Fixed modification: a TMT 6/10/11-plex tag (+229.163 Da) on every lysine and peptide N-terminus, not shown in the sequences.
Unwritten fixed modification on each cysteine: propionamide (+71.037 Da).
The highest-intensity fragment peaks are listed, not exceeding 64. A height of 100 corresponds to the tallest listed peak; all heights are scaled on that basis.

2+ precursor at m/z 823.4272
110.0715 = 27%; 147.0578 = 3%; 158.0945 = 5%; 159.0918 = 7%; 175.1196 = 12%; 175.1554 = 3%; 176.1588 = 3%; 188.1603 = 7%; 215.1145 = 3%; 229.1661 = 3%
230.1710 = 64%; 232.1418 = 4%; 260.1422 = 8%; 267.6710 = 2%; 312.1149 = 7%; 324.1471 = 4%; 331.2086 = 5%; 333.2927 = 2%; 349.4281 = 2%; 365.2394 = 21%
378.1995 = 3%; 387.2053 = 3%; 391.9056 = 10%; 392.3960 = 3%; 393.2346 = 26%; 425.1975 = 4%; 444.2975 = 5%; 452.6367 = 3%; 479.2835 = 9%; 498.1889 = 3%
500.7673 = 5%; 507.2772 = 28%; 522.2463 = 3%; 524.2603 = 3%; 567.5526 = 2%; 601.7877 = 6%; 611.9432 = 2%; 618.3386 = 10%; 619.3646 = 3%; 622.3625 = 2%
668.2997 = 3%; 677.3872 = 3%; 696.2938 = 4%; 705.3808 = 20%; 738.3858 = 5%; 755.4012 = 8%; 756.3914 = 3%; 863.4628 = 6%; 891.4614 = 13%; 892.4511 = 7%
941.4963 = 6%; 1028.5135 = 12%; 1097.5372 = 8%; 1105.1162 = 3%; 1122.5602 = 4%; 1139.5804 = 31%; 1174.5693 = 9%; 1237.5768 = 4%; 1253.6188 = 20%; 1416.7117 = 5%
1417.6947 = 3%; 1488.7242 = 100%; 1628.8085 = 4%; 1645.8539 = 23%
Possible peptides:
#1 YNPTWHCIVGR (confidence 99%)
Modifications: only the fixed ones | Precursor mass error: +0.0 ppm | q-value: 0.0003 | Neutral mass: 1644.840 Da
Assigned peaks:
mz,ion
230.1710,cleaved tag
1139.5804,y9
507.2772,b2
110.0715,H immonium
393.2346,b1
1645.8539,precursor
365.2394,a1
705.3808,b4
1253.6188,y10
891.4614,b5
1028.5135,b6
175.1196,y1
618.3386,y5
479.2835,a2
755.4012,y6
312.1149,int HC
159.0918,W immonium
601.7877,b7++
863.4628,a5
444.2975,y4
158.0945,y1-NH3
738.3858,y6-NH3
331.2086,y3
425.1975,int TWH
232.1418,y2
696.2938,int PTWHC
324.1471,int WH
1122.5602,y9-NH3
378.1995,y6++
215.1145,y2-NH3
387.2053,int CIV
677.3872,a4
522.2463,int PTWH

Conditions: Sample organism: Mus musculus. The study asks how loss of fatty acid 2-hydroxylase (FA2H), the cause of spastic paraplegia 35, changes the protein make-up of central nervous system myelin. Brain myelin from wild-type and FA2H knockout mice aged 6, 13 and 17 months was compared by TMT-labelled quantitative proteomics. Sample details: material: brain myelin; mixed conditions: wild type and FA2H knockout at 6, 13 and 17 months. Protease: trypsin. MS instrument: LTQ Orbitrap Velos. Note that fragments of known charge are reported as if singly charged.